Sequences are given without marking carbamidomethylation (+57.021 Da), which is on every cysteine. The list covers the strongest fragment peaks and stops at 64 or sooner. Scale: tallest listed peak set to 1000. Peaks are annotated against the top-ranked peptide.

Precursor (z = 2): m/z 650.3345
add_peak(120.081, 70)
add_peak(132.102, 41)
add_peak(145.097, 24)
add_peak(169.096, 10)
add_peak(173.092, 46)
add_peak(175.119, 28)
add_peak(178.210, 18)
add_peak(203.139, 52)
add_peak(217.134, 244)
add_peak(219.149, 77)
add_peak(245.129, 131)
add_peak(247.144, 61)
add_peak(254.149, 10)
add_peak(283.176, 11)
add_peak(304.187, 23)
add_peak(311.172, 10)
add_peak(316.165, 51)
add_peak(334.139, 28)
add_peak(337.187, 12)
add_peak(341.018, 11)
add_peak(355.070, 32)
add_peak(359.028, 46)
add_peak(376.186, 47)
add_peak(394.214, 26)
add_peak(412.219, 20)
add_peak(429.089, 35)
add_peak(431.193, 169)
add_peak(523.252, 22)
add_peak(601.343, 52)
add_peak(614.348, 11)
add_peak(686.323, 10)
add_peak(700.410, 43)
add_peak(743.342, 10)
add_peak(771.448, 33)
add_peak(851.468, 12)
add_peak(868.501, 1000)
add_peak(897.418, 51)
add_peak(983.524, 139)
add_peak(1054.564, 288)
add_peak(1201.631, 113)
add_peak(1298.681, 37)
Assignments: a2 at 219.149 | imm F at 120.081 | b2 at 247.144 | y2 at 203.139 | b8 at 897.418 | b3 at 376.186 | y1 at 132.102 | y3 at 304.187 | b4 at 523.252 | y7 at 614.348 | b5 at 686.323 | b6 at 743.342
Call: FVEFYGPGVTAL
P(correct): 99%
Mods: none
Calculated monoisotopic mass: 1298.6547 Da
Bond coverage: 9 of 11
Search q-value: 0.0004
Species: Trichoplusia ni
Measured neutral mass: 1298.654 Da
Cleavage: one end was not made by the enzyme
Stretches of unproven order: F1-V2, P7-G8

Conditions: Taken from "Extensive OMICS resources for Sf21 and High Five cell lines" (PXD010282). Species listed for the study: Spodoptera frugiperda and Trichoplusia ni. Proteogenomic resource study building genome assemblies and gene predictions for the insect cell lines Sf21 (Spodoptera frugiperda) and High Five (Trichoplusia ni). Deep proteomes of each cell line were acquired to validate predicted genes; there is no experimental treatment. Recorded for this sample: strain: High Five; material: cells; extract: tryptic peptides, high pH reversed-phase prefractionated; method: MaxQuant Andromeda peak list, HCD FTMS. The peptides come from proteins digested with trypsin. Peaks come from MaxQuant's processed lists, in which most multiply charged fragments are given as 1+.